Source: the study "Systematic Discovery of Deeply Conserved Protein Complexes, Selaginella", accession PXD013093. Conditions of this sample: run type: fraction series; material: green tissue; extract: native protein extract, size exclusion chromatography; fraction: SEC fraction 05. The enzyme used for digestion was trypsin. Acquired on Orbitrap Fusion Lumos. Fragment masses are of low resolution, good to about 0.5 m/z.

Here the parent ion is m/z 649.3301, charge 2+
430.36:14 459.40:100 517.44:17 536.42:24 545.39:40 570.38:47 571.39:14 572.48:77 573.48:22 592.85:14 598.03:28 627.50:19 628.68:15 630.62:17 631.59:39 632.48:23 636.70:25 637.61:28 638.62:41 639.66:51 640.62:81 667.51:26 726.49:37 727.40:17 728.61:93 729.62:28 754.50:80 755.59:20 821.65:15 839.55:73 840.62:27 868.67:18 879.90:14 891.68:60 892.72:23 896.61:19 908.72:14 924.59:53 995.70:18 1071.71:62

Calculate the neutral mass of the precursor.
Multiplying (m/z − 1.00728) by 2 gives a neutral mass of 1296.646 Da.

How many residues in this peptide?
Number of residues: 12.

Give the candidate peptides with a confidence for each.
AGDYYGVLGVQR (prob. 0.99)

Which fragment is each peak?
y4 = 459.40, y7 = 728.61, p-18(2+) = 640.62, y5 = 572.48, b8 = 839.55, y8 = 891.68, b5 = 570.38, b7 = 726.49, y7 iso1 = 729.62, b8 iso1 = 840.62, y8 iso1 = 892.72, y5 iso1 = 573.48, b9 = 896.61, b6 = 627.50, b10 = 995.70, b7 iso1 = 727.40, b5 iso1 = 571.39

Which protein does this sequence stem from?
J domain-containing protein (SELMODRAFT_104568, D8RYK6), residues 52 to 63.

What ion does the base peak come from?
Peak at m/z 459.40, assigned y4: the last 4 residues (GVQR), charge 1+.